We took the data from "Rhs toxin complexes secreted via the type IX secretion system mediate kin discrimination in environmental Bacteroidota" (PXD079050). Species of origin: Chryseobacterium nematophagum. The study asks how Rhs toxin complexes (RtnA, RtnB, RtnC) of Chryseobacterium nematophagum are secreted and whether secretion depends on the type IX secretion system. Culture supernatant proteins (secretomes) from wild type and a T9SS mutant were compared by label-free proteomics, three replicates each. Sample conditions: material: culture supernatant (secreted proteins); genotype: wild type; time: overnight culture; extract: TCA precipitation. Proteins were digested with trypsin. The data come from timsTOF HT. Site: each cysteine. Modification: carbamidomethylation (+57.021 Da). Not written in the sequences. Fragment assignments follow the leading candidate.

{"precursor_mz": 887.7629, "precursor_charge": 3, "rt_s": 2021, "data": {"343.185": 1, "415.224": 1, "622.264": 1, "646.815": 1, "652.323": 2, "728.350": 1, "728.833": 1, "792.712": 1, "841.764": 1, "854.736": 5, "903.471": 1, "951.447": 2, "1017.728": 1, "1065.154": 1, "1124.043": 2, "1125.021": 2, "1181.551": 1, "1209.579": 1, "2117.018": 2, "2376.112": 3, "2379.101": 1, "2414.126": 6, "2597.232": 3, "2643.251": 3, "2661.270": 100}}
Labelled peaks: 2661.270: precursor+; 2414.126: b22+; 854.736: y23+++; 2376.112: y21+; 1124.043: y20++; 415.224: b4+; 622.264: b11++; 903.471: y8+; 792.712: y21+++; 728.350: b13++
Proposed peptide: VSVEMYDM[+15.9949]SGKLVSSEDKISPDTK, 0.50 or VSVEM[+15.9949]YDMSGKLVSSEDKISPDTK, 0.40
Too few site-determining ions to place the modification firmly.